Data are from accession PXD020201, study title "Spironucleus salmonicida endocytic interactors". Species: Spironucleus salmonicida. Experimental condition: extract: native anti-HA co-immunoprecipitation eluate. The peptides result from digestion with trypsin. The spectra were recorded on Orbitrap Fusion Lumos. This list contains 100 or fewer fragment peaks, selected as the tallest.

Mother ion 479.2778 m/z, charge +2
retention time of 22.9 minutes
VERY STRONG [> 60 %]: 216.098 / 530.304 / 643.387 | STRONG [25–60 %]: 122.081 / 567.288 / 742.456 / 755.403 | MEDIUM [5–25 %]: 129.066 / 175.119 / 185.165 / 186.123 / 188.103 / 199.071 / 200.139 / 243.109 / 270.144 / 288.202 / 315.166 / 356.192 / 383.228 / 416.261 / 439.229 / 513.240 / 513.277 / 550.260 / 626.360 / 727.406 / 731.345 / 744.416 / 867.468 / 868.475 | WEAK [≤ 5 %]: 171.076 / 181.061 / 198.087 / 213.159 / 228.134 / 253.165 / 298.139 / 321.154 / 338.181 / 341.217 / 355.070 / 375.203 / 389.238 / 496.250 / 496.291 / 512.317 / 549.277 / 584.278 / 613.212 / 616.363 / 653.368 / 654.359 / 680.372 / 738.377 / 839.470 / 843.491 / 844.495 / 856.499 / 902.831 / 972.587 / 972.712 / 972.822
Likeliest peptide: TNVLNQLR (prob. 0.99)
Chemical formula: C40H72N14O13 | Calculated mass: 956.5403 Da | Intensity explained: 58% | Bond coverage: 7 of 7 | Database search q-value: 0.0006 | Precursor neutral mass: 956.541 Da
Assigned peaks:
y5	643.39
y4	530.30
b2	216.10
y6	742.46
y1	175.12
y5-NH3	626.36
b3	315.17
y3	416.26
internal LN-CO	200.14
y4-NH3	513.28
y2	288.20
internal LNQ	356.19
internal NQ	243.11
a2	188.10
b2-NH3	199.07
y7	856.50
b2-H2O	198.09
internal LN	228.13
b3-NH3	298.14
y7-NH3	839.47
Looks chimeric with: IVQNLLEK/2 at m/z 478.79, with b2 213.16, b3 341.22, y3 389.24, y5 616.36, y7 843.49